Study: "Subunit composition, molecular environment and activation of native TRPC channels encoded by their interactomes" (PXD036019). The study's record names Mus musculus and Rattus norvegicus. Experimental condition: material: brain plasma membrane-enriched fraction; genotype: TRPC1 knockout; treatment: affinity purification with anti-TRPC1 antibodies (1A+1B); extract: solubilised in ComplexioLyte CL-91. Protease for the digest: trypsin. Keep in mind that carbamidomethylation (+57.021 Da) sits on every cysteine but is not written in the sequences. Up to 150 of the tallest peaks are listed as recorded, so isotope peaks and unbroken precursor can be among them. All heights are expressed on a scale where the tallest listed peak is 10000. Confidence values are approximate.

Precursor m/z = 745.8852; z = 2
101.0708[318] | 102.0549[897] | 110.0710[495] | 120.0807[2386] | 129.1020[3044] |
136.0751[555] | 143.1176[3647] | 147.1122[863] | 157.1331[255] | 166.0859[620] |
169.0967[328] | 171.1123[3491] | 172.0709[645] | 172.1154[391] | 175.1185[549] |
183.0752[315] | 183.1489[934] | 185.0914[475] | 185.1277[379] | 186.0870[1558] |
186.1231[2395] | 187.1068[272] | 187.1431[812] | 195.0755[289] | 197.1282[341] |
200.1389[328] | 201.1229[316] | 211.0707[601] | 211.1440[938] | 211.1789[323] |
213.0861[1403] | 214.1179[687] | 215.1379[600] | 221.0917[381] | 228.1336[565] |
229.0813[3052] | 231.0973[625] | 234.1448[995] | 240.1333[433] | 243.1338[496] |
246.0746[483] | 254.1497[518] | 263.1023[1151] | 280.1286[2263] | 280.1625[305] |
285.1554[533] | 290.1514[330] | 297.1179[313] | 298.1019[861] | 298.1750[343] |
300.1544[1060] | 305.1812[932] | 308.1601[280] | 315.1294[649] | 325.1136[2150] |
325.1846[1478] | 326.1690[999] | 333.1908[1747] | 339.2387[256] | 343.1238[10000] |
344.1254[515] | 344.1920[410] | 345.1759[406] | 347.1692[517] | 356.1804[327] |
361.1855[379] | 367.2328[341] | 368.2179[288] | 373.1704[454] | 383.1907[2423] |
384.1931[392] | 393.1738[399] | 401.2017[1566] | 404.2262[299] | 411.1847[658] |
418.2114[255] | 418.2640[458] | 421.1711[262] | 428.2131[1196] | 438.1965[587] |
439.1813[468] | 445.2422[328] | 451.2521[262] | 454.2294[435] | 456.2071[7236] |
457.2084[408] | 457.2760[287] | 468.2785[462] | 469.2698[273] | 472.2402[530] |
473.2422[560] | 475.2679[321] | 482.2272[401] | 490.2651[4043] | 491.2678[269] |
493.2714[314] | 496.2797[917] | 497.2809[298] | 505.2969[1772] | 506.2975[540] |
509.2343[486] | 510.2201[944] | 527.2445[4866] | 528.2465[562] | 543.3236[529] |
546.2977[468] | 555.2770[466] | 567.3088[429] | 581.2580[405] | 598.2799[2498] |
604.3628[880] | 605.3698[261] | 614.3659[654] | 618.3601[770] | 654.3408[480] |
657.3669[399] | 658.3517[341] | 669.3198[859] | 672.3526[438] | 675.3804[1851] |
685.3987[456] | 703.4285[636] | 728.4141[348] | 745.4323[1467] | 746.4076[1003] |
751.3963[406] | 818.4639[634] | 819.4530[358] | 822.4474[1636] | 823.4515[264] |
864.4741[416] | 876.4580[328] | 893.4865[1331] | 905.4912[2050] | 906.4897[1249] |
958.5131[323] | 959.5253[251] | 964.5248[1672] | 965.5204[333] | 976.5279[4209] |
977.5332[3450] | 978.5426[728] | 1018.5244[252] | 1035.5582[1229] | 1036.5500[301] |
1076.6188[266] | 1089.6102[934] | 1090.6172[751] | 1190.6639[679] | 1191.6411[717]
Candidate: (fo)-EANLAAAFGKPINF (confidence 90%)
PTMs: formylation on the N-terminus
Calculated mass: 1489.7565 Da
Explained intensity: 51%
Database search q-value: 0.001
Protein: Dihydrolipoyl dehydrogenase, mitochondrial (Dld, O08749)
Location: 496-509
Organism: Mus musculus
Neutral mass: 1489.756 Da
Stretches of unproven order: E1-A2, P11-I12
Peaks accounted for: 166.0859 -> y1 | 280.1286 -> y2 | 490.2651 -> y4 | 618.3601 -> y5 | 675.3804 -> y6 | 822.4474 -> y7 | 893.4865 -> y8 | 964.5248 -> y9 | 1035.5582 -> y10 | 229.0813 -> b2 | 343.1238 -> b3 | 456.2071 -> b4 | 527.2445 -> b5 | 598.2799 -> b6 | 669.3198 -> b7 | 263.1023 -> y2-17 | 473.2422 -> y4-17 | 658.3517 -> y6-17 | 876.4580 -> y8-17 | 1018.5244 -> y10-17 | 211.0707 -> b2-18 | 325.1136 -> b3-18 | 438.1965 -> b4-18 | 439.1813 -> b4-17 | 509.2343 -> b5-18 | 510.2201 -> b5-17 | 581.2580 -> b6-17 | 654.3408 -> b13-18^2 | 315.1294 -> a3 | 428.2131 -> a4 | 157.1331 -> internal LA-28 | 183.1489 -> internal PI-28 | 185.1277 -> internal LA | 186.0870 -> internal AN | 186.1231 -> internal GK | 200.1389 -> internal NL-28 | 211.1440 -> internal PI | 214.1179 -> internal AAA | 228.1336 -> internal NL | 290.1514 -> internal AAF | 325.1846 -> internal PIN | 333.1908 -> internal FGK | 339.2387 -> internal KPI | 347.1692 -> internal AAFG | 361.1855 -> internal AAAF | 404.2262 -> internal AFGK | 102.0549 -> Imm-E | 120.0807 -> Imm-F | 344.1254 -> b3 M+1 | 457.2084 -> b4 M+1 | 491.2678 -> y4 M+1 | 528.2465 -> b5 M+1 | 823.4515 -> y7 M+1 | 965.5204 -> y9 M+1 | 1036.5500 -> y10 M+1